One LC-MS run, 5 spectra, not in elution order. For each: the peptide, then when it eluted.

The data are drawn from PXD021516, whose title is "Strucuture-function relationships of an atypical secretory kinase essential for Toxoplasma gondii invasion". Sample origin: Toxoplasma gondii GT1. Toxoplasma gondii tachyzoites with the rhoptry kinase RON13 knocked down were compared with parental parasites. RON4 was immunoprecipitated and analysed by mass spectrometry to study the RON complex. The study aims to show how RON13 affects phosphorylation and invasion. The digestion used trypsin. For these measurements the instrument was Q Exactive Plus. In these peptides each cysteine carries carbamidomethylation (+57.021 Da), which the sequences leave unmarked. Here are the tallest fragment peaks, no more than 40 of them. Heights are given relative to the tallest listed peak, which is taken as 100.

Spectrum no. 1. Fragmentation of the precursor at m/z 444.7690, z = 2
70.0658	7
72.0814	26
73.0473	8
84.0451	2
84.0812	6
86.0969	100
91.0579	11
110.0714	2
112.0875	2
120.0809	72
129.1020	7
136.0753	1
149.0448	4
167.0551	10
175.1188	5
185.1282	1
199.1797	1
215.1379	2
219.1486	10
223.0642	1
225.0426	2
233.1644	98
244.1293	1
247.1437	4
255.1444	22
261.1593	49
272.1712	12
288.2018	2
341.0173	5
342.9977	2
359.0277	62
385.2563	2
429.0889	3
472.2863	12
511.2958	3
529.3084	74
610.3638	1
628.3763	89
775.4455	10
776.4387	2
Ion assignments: 175.12 y1 +R, 272.17 y2 +P, 385.26 y3 +I, 472.29 y4 +S, 529.31 y5 +G, 628.38 y6 +V, 775.45 y7 +F, 261.16 b2 +LF, 255.14 y2-NH3, 511.30 y5-H2O, 610.36 y6-H2O, 233.16 a2, 219.15 internal FV-CO, 244.13 internal VGS, 247.14 internal FV, 70.07 imm(P), 72.08 imm(V), 86.10 imm(L/I), 112.09 imm(R-NH3), 120.08 imm(F)
Possible identities:
1. LFVGSIPR [confident]
RT: 37.3 min

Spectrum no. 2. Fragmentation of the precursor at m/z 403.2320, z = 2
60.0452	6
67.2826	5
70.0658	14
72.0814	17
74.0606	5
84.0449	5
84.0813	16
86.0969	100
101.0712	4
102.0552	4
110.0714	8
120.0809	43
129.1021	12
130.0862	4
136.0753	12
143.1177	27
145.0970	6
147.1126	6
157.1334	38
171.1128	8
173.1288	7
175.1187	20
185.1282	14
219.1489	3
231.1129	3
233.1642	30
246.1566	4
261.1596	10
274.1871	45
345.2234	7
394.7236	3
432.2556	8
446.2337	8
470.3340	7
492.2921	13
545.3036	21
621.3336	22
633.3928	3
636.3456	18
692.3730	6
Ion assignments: 175.12 y1 +R, 274.19 y2 +V, 446.23 y4 +GD, 545.30 y5 +V, 692.37 y6 +F, 261.16 b2 +LF, 233.16 a2, 72.08 imm(V), 86.10 imm(L/I), 120.08 imm(F)
Possible identities:
1. LFVGDVR [probable]
RT: 32.7 min

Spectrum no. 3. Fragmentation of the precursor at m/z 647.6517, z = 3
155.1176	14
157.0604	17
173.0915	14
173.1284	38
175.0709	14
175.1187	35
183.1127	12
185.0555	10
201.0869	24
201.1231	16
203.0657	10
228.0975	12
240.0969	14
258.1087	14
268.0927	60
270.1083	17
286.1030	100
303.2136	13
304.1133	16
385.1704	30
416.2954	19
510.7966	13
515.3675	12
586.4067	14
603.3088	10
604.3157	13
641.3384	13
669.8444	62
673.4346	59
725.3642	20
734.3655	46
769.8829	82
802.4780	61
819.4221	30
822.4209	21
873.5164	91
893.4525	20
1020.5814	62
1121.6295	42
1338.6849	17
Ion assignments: 175.12 y1 +R, 303.21 y2 +K, 416.30 y3 +I, 515.37 y4 +V, 586.41 y5 +A, 673.43 y6 +S, 802.48 y7 +E, 873.52 y8 +A, 1020.58 y9 +F, 510.80 y9^2+, 1121.63 y10 +T, 641.34 y11^2+ +C, 1338.68 y12 +G, 669.84 y12^2+, 734.37 y13^2+ +E, 769.88 y14^2+ +A, 819.42 y15^2+ +V, 203.07 b2 +DS, 304.11 b3 +T, 725.36 y13-H2O^2+, 185.06 b2-H2O, 286.10 b3-H2O, 385.17 b4-H2O, 175.07 a2, 173.09 internal AE-CO, 173.13 internal TV-CO, 183.11 internal TV-H2O, 201.09 internal AE, 201.12 internal TV, 240.10 internal AEG-H2O, 258.11 internal AEG
Possible identities:
1. DSTVAEGCTFAESAVIKR [confident]
RT: 38.6 min

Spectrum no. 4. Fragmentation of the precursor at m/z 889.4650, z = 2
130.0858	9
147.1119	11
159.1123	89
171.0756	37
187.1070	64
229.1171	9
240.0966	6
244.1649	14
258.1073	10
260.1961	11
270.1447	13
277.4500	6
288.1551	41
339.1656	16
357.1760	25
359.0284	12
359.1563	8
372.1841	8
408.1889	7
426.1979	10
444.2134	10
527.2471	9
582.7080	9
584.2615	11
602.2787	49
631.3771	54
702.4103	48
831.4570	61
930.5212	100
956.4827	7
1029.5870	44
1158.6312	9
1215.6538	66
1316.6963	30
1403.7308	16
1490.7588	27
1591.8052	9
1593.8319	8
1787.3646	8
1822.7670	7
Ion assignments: 147.11 y1 +K, 260.20 y2 +L, 631.38 y6, 702.41 y7 +A, 831.46 y8 +E, 930.52 y9 +V, 1029.59 y10 +V, 1158.63 y11 +E, 1215.65 y12 +G, 1316.70 y13 +T, 1403.73 y14 +S, 1490.76 y15 +S, 1591.81 y16 +T, 187.11 b2 +SV, 288.16 b3 +T, 130.09 y1-NH3, 270.14 b3-H2O, 357.18 b4-H2O, 602.28 b7-H2O, 159.11 a2, 229.12 internal EV, 240.10 internal EAG-H2O, 258.11 internal EAG, 372.18 internal GSNI
Possible identities:
1. SVTSSTGEVVEAGSNILK [confident]
RT: 41.6 min

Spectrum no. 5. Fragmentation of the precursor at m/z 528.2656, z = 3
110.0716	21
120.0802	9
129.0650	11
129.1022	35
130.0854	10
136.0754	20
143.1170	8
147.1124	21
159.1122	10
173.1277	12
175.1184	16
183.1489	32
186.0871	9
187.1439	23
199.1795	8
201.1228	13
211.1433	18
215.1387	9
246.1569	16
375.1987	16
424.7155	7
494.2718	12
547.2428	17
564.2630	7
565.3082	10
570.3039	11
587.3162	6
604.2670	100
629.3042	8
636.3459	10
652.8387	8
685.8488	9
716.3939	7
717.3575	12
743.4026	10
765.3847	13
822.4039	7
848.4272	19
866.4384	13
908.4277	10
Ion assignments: 175.12 y1 +R, 246.16 y2 +A, 375.20 y3 +E, 547.24 y5 +GD, 604.27 y6 +G, 717.36 y7 +L, 215.14 b2 +TL, 494.27 b5 +AHA, 565.31 b6 +A, 636.35 b7 +A, 765.38 b8 +E, 866.44 b9 +T, 848.43 b9-H2O, 424.72 b9-H2O^2+, 187.14 a2, 110.07 imm(H)
Possible identities:
1. TLAHAAAETLGGDEAR [confident]
RT: 30.1 min